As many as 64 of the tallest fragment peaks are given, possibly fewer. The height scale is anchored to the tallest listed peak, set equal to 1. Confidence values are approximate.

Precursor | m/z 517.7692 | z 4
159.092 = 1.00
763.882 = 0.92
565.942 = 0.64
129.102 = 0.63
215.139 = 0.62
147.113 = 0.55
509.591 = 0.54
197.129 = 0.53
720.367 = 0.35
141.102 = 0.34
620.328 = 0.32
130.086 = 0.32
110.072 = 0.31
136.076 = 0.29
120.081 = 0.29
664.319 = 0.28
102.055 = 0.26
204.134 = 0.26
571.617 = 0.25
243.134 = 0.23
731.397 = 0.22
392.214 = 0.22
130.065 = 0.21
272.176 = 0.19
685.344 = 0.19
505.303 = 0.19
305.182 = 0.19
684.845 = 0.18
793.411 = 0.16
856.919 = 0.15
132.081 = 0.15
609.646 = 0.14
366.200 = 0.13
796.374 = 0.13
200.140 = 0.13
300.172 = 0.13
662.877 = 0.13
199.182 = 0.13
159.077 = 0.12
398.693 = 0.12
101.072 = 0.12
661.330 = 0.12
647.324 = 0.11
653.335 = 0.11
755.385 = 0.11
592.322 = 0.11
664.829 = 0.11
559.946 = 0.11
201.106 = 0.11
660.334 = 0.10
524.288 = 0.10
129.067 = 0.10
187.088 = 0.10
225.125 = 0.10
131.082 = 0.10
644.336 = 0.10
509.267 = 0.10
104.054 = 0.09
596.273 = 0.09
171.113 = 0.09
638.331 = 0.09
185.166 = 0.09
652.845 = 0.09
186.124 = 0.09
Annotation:
101.072 immonium Q
102.055 a1
110.072 immonium H
129.102 y1-H2O
130.086 y1-NH3
131.082 internal-SA-CO
147.113 y1
159.077 internal-SA
159.092 immonium W
186.124 y2-H2O
204.134 y2
215.139 a2
225.125 b2-H2O
243.134 b2
272.176 internal-LW-CO
300.172 internal-LW
305.182 y3
366.200 y7 2+
392.214 y4
505.303 y5
509.591 y14 3+
524.288 b4-H2O
571.617 y15 3+
620.328 y11 2+
660.334 b11-H2O 2+
684.845 y12 2+
685.344 y12 2+ iso1
720.367 y13 2+
731.397 y7
763.882 y14 2+
856.919 y15 2+
Likeliest peptide: ELLWSAEHRSQPELSTGK (0.99)
Monoisotopic mass: 2067.0385 Da; Cleavages seen: 12 of 17; Source protein: PEX5-related protein (Pex5l, Q8C437); Residues the ladder does not order: E1-L2, H8-Q11, P12-E13

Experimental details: The specimen is from Mus musculus. Conditions of this sample: strain: C57BL/10J; extract: SDS lysate, MED FASP LysC and trypsin digest. Peptides were produced with trypsin as the protease. Instrument: Q Exactive HF (fragmentation by HCD).